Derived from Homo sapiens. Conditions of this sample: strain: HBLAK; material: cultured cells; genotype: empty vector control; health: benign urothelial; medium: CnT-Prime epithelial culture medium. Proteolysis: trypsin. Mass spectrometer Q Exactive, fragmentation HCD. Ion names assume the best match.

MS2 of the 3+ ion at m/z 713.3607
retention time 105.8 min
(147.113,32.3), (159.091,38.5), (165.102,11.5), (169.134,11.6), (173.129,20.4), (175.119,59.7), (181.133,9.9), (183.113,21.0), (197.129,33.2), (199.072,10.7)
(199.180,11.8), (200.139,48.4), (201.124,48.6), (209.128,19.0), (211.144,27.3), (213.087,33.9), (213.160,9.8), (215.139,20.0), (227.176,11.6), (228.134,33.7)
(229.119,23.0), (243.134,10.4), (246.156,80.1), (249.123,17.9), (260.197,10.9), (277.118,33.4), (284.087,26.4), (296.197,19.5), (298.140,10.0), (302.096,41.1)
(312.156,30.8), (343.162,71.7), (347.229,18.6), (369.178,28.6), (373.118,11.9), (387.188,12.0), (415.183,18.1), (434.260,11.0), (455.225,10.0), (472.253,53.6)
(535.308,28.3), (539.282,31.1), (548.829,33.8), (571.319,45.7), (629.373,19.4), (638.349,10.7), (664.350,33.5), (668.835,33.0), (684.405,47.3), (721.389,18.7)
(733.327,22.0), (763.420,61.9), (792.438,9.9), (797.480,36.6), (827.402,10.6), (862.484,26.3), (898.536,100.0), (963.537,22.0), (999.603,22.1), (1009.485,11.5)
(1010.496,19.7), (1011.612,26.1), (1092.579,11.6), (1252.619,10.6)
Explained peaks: y1 = 147.113; y2 = 260.197; y3 = 347.229; y4 = 434.260; y5 = 535.308; y6 = 664.350; y7 = 763.420; y8 = 862.484; y9 = 963.537; y10 = 1092.579; y11 = 1252.619; b2 = 228.134; b3 = 343.162; b5 = 539.282; b6 = 638.349; b7-H2O = 721.389; a2 = 200.139; int(PVV) = 296.197; int(DPV) = 312.156
Possible identities:
- [Carbamidomethyl]-VADPVVTFC[Carbamidomethyl]ETVVETSSLK	0.70
Observed mass: 2137.060 Da